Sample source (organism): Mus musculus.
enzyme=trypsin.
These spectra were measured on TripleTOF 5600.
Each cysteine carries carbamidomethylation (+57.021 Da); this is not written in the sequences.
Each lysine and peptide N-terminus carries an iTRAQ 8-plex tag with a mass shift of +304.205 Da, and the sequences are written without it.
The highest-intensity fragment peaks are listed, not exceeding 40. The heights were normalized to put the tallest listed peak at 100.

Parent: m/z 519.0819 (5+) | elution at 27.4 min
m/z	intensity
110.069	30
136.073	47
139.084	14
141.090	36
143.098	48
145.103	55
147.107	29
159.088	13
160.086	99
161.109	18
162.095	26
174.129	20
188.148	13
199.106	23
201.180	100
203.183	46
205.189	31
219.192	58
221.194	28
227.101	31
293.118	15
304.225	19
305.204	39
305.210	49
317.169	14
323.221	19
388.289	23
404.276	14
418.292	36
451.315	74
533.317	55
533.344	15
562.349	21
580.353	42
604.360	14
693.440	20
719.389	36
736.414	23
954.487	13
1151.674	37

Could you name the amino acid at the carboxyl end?
K = lysine.

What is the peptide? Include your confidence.
LDADKYENDPELEK (confident)

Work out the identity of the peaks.
y1 (451.315) | y2 (580.353) | y3 (693.440) | b1 (418.292) | b2 (533.317) | b3 (604.360) | b4 (719.389) | b5 (1151.674) | y2-H2O (562.349) | imm(Y) (136.073) | intact tag (305.210)

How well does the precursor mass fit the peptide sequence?
With a calculated m/z of 519.0852, the error comes to -6.3 ppm.

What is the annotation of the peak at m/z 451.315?
m/z 451.315, ion y1, the last residue (K), charge 1+.

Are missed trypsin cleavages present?
Cleavage did not occur after K5; the total is 1.